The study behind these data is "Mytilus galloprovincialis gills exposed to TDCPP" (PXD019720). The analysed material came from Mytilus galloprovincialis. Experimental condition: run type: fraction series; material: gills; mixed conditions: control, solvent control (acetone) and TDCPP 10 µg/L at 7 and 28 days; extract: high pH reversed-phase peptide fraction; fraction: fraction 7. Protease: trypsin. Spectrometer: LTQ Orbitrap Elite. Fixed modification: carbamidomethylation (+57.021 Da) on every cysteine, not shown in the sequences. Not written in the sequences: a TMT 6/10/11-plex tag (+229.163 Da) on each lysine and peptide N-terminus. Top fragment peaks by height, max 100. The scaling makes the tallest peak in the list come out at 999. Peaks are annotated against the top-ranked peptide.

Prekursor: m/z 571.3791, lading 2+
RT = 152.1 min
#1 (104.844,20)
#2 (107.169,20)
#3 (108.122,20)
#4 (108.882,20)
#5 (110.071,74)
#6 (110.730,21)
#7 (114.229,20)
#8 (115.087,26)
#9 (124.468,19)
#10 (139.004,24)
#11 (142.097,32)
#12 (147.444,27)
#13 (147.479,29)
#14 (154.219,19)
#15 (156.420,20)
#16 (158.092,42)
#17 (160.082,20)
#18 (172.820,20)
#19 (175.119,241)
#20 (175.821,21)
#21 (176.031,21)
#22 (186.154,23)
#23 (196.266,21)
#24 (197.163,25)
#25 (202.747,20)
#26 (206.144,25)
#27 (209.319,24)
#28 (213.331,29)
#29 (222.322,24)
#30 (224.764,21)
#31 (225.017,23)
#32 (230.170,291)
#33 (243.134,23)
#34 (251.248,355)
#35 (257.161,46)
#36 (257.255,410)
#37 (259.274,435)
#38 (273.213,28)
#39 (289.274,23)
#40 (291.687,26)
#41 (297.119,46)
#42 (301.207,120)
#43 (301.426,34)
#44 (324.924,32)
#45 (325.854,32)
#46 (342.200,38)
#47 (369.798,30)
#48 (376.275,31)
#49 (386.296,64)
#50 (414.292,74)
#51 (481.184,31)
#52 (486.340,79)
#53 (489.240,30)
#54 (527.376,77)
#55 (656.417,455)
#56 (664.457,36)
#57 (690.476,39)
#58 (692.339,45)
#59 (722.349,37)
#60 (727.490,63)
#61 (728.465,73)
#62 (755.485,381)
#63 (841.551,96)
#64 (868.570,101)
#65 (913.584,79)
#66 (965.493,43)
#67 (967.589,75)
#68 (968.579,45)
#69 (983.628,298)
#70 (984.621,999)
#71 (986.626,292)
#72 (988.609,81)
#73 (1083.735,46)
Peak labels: 158.092 y1-NH3 | 175.119 y1 | 230.170 intact tag | 257.161 y2-NH3 | 273.213 a1 | 301.207 b1 | 342.200 int(LEV) | 386.296 a2 | 414.292 b2 | 486.340 y4 | 527.376 b3 | 656.417 b4 | 727.490 a5 | 728.465 y6 | 755.485 b5 | 841.551 y7 | 868.570 b6
Possible sequences:
#1 ALLEVIVR	very strong, 99%
Modifications: only the fixed ones
Theoretical neutral mass: 1140.7433 Da
Precursor mass error: +0.3 ppm
Intensity explained: 34%
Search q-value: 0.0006
Protein: Calponin-homology (CH) domain-containing protein (MGAL_10B049291, A0A8B6DES3)
Position in protein: 2571-2578
Organism: Mytilus galloprovincialis
Measured neutral mass: 1140.744 Da
Residues the ladder does not order: none